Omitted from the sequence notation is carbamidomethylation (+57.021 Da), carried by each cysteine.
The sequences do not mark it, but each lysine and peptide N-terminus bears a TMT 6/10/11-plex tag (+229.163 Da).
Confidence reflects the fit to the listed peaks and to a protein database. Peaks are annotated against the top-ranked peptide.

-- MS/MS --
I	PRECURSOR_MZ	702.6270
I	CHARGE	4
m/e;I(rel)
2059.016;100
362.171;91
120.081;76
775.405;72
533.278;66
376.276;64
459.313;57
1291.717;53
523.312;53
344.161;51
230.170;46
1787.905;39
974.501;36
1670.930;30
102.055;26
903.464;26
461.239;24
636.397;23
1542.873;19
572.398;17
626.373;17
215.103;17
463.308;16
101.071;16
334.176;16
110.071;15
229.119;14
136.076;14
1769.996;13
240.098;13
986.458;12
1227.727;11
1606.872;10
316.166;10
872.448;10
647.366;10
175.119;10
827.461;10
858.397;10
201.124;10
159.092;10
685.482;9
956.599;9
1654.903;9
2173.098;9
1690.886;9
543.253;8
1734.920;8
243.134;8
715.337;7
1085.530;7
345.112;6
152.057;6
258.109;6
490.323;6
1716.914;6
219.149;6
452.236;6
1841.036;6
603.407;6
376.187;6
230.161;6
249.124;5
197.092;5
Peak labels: [(376.276, "y1 +K"), (523.312, "y2 +M[+15.9949]"), (636.397, "y3 +L"), (1291.717, "y9"), (1606.872, "y12 +SLD"), (1734.920, "y13 +Q"), (533.278, "b3 +SSE"), (775.405, "b5 +IE"), (903.464, "b6 +Q"), (974.501, "b7 +A"), (1787.905, "b14"), (2059.016, "b17 +GVD"), (459.313, "y2-CH4SO"), (572.398, "y3-CH4SO"), (685.482, "y4-CH4SO"), (956.599, "y7-CH4SO"), (1227.727, "y9-CH4SO"), (1542.873, "y12-CH4SO"), (1670.930, "y13-CH4SO"), (1716.914, "y13-H2O"), (1769.996, "y14-CH4SO"), (1841.036, "y15-CH4SO"), (101.071, "Q immonium"), (102.055, "E immonium"), (230.170, "cleaved tag")]
Sequence: SSEIEQAVQSLDRN[+0.9840]GVDLLM[+15.9949]K (strong, 85%)
Mods: deamidation on N14 and oxidation on M20
Theoretical neutral mass: 2806.4788 Da
Matched intensity: 58%
Bond coverage: 12 of 20
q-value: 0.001
Observed mass: 2806.479 Da
Order not fixed by the main ion series: S1-E3, I4-E5, S10-D12, R13-N14, G15-D17

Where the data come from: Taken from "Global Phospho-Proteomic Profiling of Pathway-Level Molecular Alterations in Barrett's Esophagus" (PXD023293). Taxon: Homo sapiens. The protease used was trypsin. What were the spectra measured on? Q Exactive HF-X. The software merged each recognised isotope cluster into one peak at charge 1.